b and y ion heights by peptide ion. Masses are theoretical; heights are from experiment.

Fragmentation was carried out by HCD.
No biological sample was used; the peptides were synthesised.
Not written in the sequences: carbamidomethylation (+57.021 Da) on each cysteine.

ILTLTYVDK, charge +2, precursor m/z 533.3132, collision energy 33
147.113	10	y1
227.175	28	b2
262.140	20	y2
328.223	6	b3
361.208	19	y3
476.771	3	y8^2+
524.271	17	y4
625.319	31	y5
738.403	19	y6
839.451	100	y7
952.535	36	y8

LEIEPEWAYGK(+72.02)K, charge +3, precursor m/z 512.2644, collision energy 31
147.113	55	y1
243.134	70	b2
284.160	24	y4^2+
319.679	2	y5^2+
347.229	20	y2
356.218	19	b3
404.250	57	y3
412.719	5	y6^2+
477.240	17	y7^2+
485.261	25	b4
525.766	1	y8^2+
567.314	88	y4
582.313	17	b5
590.288	1	y9^2+
638.351	100	y5
646.830	4	y10^2+
711.351	25	y11^2+
711.356	25	b6
824.430	17	y6
897.435	1	b7
968.472	1	b8
1050.526	2	y8
1188.557	3	b10

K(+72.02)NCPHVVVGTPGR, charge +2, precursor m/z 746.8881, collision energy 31
175.119	91	y1
315.166	55	b2
329.193	100	y3
343.203	25	y7^2+
404.692	2	b6^2+
430.241	15	y4
461.267	4	y9^2+
503.761	17	b8^2+
532.271	2	b9^2+
631.322	18	b11^2+
685.399	16	y7
784.468	18	y8
921.526	22	y9
1018.579	39	y10
1063.535	7	b9
1178.610	2	y11